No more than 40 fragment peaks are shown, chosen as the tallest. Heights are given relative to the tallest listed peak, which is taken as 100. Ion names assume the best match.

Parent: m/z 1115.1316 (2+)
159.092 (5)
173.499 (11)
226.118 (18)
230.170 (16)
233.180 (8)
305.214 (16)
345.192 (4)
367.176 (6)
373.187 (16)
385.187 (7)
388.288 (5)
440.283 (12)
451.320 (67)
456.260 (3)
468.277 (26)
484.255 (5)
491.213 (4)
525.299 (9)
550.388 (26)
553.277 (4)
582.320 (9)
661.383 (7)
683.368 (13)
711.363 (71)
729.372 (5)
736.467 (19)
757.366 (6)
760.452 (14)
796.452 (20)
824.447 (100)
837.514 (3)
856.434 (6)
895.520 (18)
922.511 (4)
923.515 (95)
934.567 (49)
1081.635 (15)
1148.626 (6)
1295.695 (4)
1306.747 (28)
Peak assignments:
y1 +K(tmtpro) 451.320
y2 +V 550.388
y3 +W 736.467
y4 +T 837.514
y5 +P 934.567
y6 +F 1081.635
y8 +PQ 1306.747
b1 +(tmtpro)-Y 468.277
b2 +G 525.299
b3 +G 582.320
b4 +E 711.363
b5 +L 824.447
b6 +V 923.515
b8 +PQ 1148.626
b9 +F 1295.695
a1 440.283
a4 683.368
a5 796.452
a6 895.520
int. PQ 226.118
int. PTW-H2O 367.176
int. PQF 373.187
int. PTW 385.187
int. PTWV 484.255
int. PQFPTW 757.366
imm W 159.092
tag ion 305.214
Top hit: (tmtpro)-YGGELVPQFPTWVK(tmtpro)
Chance of being right: 99%
Explained intensity: 88%
Cleavages seen: 12 of 13
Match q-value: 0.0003
Protein: Filamin B (Flnb, A0A0G2JXT8)
Observed mass: 2228.249 Da

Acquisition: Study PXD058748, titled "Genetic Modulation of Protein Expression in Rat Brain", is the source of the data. Sample: Rattus norvegicus. Sample details: material: whole brain. The digest was prepared with trypsin. The instrument in this experiment was Orbitrap Fusion; ions were fragmented by HCD.